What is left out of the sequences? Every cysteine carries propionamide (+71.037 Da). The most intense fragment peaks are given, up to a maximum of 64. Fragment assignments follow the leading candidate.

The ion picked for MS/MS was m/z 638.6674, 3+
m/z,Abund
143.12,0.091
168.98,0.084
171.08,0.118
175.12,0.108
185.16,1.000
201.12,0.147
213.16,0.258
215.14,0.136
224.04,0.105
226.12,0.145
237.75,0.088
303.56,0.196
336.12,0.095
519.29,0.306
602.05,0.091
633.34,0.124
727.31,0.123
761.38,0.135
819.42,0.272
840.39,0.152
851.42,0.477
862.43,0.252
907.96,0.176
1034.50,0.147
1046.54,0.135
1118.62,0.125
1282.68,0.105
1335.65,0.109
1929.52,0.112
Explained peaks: 519.29 y(4), 633.34 y(5), 761.38 y(6), 862.43 y(7), 1046.54 y(9), 1335.65 y(12), 851.42 y(16) 2+, 907.96 y(17) 2+, 213.16 b(2), 819.42 y(16)-CH4SO 2+, 185.16 a(2), 215.14 internal-LT, 226.12 internal-PQ
Peptide: VLGATHAM[Oxidation]AALTQNPQFK
Match probability: 0.90
Mods: oxidation on M8; Precursor mass error: -1.3 ppm; Intensity explained: 65%; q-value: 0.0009

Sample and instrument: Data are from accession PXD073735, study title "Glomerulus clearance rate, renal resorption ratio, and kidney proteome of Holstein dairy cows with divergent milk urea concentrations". The sample material stems from Bos taurus. Sample conditions: strain: German Holstein; material: kidney cortex and medulla; medium: total mixed ration, 15% crude protein. The protease used was trypsin. The experiment used Q Exactive HF as its mass spectrometer.